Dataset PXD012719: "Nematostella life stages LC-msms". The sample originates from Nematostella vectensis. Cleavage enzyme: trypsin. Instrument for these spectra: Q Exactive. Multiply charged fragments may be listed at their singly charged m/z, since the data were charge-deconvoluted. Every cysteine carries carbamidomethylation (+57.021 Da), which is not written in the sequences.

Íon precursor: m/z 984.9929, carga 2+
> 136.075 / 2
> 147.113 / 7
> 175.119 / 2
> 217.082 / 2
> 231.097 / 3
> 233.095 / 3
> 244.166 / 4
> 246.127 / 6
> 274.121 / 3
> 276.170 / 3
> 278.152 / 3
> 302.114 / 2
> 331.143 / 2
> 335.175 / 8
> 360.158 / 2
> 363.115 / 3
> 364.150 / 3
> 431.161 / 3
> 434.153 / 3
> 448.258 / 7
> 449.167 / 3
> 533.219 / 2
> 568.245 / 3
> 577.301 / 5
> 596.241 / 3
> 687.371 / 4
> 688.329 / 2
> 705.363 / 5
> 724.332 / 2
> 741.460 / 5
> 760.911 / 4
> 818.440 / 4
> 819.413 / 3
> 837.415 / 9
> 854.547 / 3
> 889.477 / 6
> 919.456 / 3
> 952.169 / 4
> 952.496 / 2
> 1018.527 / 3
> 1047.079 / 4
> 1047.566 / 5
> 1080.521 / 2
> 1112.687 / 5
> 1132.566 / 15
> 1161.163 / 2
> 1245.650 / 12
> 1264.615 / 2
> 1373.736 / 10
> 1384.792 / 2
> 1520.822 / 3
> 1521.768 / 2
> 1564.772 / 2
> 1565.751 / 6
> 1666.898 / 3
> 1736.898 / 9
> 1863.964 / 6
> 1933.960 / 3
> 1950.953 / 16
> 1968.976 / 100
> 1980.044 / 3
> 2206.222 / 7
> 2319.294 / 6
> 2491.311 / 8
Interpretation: MTSEFKLNEALQELGMK
How sure: very high, 99%
Alternatives: none
Formula: C85H141N21O28S2 | Calculated monoisotopic mass: 1967.9696 Da | Precursor error: +0.8 ppm | Protein: Serpin domain-containing protein (NEMVEDRAFT_v1g122048, A7SKW7) | Observed mass: 1967.971 Da | Order not fixed by the main ion series: S3-E4
Fragment assignments: 147.113 (y1), 278.152 (y2), 335.175 (y3), 448.258 (y4), 577.301 (y5), 705.363 (y6), 818.440 (y7), 889.477 (y8), 1018.527 (y9), 1132.566 (y10), 1245.650 (y11), 1373.736 (y12), 687.371 (y12 2+), 1520.822 (y13), 760.911 (y13 2+), 1736.898 (y15), 919.456 (y16 2+), 233.095 (b2), 449.167 (b4), 596.241 (b5), 724.332 (b6), 837.415 (b7), 1080.521 (b9), 1264.615 (b11), 688.329 (y6-NH3), 302.114 (b3-H2O), 431.161 (b4-H2O), 819.413 (b7-H2O), 568.245 (a5), 1968.976 (precursor), 364.150 (internal SEF)